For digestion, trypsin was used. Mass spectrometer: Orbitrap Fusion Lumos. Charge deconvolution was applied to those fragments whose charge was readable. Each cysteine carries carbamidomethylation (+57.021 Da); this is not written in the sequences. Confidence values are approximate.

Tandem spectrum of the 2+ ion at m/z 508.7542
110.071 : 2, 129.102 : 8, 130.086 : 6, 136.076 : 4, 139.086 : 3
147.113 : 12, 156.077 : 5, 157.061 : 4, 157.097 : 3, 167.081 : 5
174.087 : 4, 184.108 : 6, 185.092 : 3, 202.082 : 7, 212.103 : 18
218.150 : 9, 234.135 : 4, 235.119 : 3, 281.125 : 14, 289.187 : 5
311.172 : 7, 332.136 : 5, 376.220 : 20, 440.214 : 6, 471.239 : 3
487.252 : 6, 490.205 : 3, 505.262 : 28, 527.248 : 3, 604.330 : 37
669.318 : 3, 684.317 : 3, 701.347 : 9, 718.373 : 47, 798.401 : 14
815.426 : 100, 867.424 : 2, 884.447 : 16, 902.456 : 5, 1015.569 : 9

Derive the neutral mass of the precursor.
In daltons, 1015.494, from (m/z − 1.00728) × 2.

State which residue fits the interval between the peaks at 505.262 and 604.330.
The spacing of 99.068 matches valine (V), whose residue mass is 99.068.

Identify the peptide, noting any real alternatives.
#1 GGSPNVESAAK (prob. 0.99)

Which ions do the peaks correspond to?
y1 +K (147.113); y2 +A (218.150); y3 +A (289.187); y4 +S (376.220); y5 +E (505.262); y6 +V (604.330); y7 +N (718.373); y8 +P (815.426); y9 +S (902.456); b3 +GGS (202.082); y1-H2O (129.102); y1-NH3 (130.086); y5-H2O (487.252); y7-NH3 (701.347); y8-NH3 (798.401); y9-H2O (884.447); y10-H2O²⁺ (471.239); b4-H2O (281.125); a3 (174.087); int SP-CO (157.097); int SP-H2O (167.081); int PN-CO (184.108); int SP (185.092); int PN (212.103); int PNV (311.172); int PNVE (440.214); int PNVES (527.248)

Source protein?
Guanine nucleotide-binding protein-like 3 (Gnl3, Q8CI11), residues 373 to 383.

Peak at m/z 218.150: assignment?
That's y2 at m/z 218.150, in other words the last 2 residues (AK), charge 1+.